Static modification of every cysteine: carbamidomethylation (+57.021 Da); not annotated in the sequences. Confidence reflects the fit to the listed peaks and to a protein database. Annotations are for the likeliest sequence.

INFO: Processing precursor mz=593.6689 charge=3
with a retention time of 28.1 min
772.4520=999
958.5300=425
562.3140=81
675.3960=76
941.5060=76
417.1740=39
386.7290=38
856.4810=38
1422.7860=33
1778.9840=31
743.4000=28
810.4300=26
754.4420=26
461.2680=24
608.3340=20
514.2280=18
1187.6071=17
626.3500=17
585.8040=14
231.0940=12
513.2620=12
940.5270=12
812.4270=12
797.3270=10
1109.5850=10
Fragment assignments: 743.40: y7, 810.43: b7, 856.48: y8, 1422.79: y13
First choice: DLKPENLLLTTHGSIK
Confidence: high
Other possibilities: nothing close
Modified residues: none
Calculated monoisotopic mass: 1777.9938 Da
Error: -5.0 ppm
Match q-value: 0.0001
Stretches of unproven order: D1-K3, P4-L7, T10-K16

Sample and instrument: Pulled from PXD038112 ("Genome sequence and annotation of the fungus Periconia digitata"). In terms of species, the sample is from Periconia digitata. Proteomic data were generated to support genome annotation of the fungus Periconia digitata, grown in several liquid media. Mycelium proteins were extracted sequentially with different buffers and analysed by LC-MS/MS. The sample: strain: Y3 (CNCM I-4278); material: mycelium. The protease here was trypsin. Analysis was carried out on timsTOF Pro.